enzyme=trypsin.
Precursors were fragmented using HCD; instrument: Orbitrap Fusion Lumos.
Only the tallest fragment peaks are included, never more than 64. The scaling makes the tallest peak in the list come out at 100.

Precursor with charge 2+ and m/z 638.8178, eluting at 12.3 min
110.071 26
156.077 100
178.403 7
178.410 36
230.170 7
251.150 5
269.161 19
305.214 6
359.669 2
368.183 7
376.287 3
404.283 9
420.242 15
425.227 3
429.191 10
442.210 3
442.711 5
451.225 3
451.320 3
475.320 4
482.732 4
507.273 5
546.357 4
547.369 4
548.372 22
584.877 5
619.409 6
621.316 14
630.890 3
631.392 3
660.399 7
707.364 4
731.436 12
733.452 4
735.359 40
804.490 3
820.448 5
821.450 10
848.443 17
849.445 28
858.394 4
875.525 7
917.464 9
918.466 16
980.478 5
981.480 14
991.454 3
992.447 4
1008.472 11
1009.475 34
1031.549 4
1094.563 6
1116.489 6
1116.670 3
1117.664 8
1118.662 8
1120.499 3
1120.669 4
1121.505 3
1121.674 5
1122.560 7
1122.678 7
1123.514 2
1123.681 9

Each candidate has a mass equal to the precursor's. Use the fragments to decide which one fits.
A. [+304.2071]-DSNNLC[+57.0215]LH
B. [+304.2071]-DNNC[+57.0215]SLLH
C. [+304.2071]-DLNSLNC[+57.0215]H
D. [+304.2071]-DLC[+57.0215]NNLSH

Choice A ([+304.2071]-DSNNLC[+57.0215]LH). Matches among the b and y ions: 9 for A, 4 for B, 2 for C and 2 for D.

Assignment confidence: 99%
Ion assignments:
m/z 156.077: y1
m/z 269.161: y2
m/z 429.191: y3
m/z 420.242: b1
m/z 507.273: b2
m/z 621.316: b3
m/z 735.359: b4
m/z 848.443: b5
m/z 1008.472: b6
m/z 251.150: y2-H2O
m/z 991.454: b6-NH3
m/z 707.364: a4
m/z 820.448: a5
m/z 980.478: a6
m/z 110.071: H immonium
m/z 305.214: cleaved tag